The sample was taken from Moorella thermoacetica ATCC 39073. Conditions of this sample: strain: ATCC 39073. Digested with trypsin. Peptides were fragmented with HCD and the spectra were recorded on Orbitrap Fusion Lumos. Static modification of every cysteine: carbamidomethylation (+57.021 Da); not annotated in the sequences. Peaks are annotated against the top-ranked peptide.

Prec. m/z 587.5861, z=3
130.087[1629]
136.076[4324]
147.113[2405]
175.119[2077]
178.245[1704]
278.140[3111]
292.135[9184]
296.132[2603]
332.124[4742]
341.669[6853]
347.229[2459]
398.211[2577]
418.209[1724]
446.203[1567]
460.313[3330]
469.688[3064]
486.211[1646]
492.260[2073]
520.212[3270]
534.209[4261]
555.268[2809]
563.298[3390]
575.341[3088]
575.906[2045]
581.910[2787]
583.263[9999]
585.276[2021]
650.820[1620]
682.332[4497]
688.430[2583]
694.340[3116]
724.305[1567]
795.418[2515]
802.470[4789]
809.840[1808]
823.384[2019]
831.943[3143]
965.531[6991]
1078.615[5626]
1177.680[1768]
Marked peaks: 175.119 = y1; 492.260 = y4; 563.298 = y5; 581.910 = p-NH3 3+; 694.340 = y6; 724.305 = y12 2+; 809.840 = y14 2+; 823.384 = y7
Possible identities:
#1 AAGNPVDFQEMASVMR, carrying a calcium ion in place of two protons (+37.947 Da) at an undetermined site, probability 40%
#2 anything else, probability 60%